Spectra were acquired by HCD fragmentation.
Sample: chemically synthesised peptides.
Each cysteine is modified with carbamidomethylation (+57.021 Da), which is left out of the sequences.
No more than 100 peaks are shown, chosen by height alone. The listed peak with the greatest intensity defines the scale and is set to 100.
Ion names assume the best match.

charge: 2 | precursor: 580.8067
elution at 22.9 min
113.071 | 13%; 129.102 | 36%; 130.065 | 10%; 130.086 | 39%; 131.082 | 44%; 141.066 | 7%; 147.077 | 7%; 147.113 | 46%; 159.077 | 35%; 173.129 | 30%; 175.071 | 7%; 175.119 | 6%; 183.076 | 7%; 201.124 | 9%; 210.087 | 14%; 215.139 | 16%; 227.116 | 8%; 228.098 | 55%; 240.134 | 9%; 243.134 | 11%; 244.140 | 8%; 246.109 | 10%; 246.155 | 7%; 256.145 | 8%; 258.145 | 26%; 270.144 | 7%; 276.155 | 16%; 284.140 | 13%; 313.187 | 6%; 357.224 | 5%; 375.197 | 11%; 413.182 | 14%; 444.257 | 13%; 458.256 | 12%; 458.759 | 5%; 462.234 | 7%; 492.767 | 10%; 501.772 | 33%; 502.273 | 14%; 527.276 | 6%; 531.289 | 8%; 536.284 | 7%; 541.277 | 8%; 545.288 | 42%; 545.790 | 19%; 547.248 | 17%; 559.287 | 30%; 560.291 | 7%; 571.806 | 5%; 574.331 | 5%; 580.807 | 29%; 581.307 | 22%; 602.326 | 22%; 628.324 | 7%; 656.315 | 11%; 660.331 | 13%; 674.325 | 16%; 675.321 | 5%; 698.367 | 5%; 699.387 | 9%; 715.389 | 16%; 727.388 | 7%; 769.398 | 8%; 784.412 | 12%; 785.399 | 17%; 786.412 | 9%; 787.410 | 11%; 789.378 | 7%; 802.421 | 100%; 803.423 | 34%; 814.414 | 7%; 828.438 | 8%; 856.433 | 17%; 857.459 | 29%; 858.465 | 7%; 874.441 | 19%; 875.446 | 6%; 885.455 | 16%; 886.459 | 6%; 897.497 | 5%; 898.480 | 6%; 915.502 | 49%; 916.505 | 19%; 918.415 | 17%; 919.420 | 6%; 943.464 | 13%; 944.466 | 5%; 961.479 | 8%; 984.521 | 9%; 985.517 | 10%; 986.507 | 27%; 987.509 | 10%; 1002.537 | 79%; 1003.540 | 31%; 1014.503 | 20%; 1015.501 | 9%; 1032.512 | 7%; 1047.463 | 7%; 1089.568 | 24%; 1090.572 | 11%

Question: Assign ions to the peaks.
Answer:
y1	147.113
y2	276.155
y3	462.234
y4	559.287
y5	715.389
y6	802.421
y7	915.502
y7 2+	458.256
y8	1002.537
y8 2+	501.772
y9	1089.568
y9 2+	545.288
b2	159.077
b3	246.109
b6	602.326
b8	885.455
b9	1014.503
y1-H2O	129.102
y1-NH3	130.086
y2-H2O	258.145
y4-H2O	541.277
y5-NH3	698.367
y6-H2O	784.412
y6-NH3	785.399
y7-H2O	897.497
y7-NH3	898.480
y8-H2O	984.521
y8-NH3	985.517
y8-H2O 2+	492.767
y9-H2O 2+	536.284
b2-H2O	141.066
b3-H2O	228.098
a2	131.082
a6	574.331
a8	857.459
a9	986.507
p-H2O 2+	571.806
p 2+	580.807
internal SS-CO	147.077
internal SL-CO	173.129
internal SS	175.071
internal SL	201.124
internal SR	244.140
internal PW-CO	256.145
internal PW	284.140
internal LSR	357.224
internal PWE	413.182
internal SLSR	444.257
internal SRPW	527.276
y7 2+ isotope	458.759
y8 2+ isotope	502.273
y9 2+ isotope	545.790
y4 isotope	560.291
p 2+ isotope	581.307
y6 isotope	803.423
a8 isotope	858.465
b8 isotope	886.459
y7 isotope	916.505
a9 isotope	987.509
y8 isotope	1003.540
b9 isotope	1015.501
y9 isotope	1090.572

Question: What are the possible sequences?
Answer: ASSLSRPWEK (prob. 0.99)
Likely also present: IEEELGDEAR, charge 2, m/z 580.78; its peaks: y1 175.119, b2 243.134, y2 246.155, y3 375.197, y5 547.248, y6 660.331, y7 789.378, y8 918.415, y9 1047.463